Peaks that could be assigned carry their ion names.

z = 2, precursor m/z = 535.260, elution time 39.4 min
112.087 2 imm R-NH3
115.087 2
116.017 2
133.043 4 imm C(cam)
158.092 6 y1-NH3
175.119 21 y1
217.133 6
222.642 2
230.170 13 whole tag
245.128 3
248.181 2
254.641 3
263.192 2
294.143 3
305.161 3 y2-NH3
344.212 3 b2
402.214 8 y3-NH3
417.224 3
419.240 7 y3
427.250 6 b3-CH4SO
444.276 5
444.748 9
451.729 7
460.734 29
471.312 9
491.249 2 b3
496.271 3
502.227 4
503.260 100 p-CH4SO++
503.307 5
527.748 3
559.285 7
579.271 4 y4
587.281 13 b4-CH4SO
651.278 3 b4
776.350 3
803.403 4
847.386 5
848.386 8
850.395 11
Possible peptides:
1) [+229.1629]-GGM[+15.9949]C[+57.0215]PFR: confident
Calculated monoisotopic mass: 1068.5048 Da
Organism: Mus musculus
Neutral mass: 1068.505 Da

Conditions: The biological source of the sample is Mus musculus. Conditions of this sample: material: CD4+ T cell blasts; extract: streptavidin affinity purification; mixed: p110δ-AviTag vs control pull-down, unstimulated vs TCR-stimulated. Protein cleavage by trypsin. Fragmentation was carried out by HCD, with Q Exactive Plus as the instrument.